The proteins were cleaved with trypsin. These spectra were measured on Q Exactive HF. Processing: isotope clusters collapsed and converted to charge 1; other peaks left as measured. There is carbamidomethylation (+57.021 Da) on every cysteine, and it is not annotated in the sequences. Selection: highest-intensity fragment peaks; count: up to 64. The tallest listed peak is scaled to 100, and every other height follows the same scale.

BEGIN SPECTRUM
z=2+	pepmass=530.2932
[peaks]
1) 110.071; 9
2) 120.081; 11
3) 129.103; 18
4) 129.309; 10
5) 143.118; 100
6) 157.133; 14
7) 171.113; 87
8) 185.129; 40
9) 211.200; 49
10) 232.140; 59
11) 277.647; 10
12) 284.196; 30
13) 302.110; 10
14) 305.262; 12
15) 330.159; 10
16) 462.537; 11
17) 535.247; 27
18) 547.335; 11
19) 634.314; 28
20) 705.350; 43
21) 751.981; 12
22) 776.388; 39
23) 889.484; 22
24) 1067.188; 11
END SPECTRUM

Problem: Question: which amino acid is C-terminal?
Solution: Arginine, R.

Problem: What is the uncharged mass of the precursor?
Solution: (m/z − 1.00728) × 2 = 1058.572 Da.

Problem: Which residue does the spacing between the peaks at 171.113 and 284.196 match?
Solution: Observed 113.083, residue mass 113.084, matched to leucine or isoleucine (L/I).

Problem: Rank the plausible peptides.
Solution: AVLAAVSTDGR [99%]

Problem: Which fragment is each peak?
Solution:
- 143.12: a2
- 157.13: int LA-CO
- 171.11: b2
- 185.13: int LA
- 232.14: y2
- 284.20: b3
- 535.25: y5
- 634.31: y6
- 705.35: y7
- 776.39: y8

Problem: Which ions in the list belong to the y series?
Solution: y2, y5, y6, y7 and y8.

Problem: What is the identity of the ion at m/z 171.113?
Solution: Identity of m/z 171.113: b2 - the first 2 residues (AV), charge 1+.